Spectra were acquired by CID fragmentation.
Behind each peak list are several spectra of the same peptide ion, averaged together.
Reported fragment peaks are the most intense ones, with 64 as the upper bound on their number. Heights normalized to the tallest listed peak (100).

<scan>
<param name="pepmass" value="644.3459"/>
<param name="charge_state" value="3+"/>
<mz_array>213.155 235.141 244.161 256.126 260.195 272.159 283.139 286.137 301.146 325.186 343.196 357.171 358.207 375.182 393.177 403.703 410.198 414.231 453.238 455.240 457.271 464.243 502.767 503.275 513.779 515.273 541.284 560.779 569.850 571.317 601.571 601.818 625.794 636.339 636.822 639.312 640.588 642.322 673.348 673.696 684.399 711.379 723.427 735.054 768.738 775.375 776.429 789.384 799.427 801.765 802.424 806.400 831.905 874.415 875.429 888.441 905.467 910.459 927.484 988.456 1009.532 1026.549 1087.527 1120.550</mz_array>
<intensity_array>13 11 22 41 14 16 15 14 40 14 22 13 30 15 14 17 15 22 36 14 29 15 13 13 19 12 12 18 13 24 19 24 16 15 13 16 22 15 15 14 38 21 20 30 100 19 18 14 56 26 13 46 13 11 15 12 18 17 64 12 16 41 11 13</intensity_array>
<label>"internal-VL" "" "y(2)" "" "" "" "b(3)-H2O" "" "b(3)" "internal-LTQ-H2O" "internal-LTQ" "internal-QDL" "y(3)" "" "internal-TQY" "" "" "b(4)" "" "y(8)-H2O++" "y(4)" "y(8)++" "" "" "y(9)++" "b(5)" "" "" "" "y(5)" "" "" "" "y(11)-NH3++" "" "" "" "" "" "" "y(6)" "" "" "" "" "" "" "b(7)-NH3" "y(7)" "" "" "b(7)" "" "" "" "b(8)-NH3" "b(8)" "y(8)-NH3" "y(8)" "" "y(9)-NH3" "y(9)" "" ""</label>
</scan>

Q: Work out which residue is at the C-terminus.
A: Residue: lysine (K).

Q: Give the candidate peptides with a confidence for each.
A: NSVLTQYVVQDLNVNPK
Chance of being right: 99%
Other candidates: none found

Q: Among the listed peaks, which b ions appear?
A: b3, b4, b5, b7 and b8.

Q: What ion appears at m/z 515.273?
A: The m/z 515.273 peak is b(5), meaning the first 5 residues (NSVLT), charge 1+.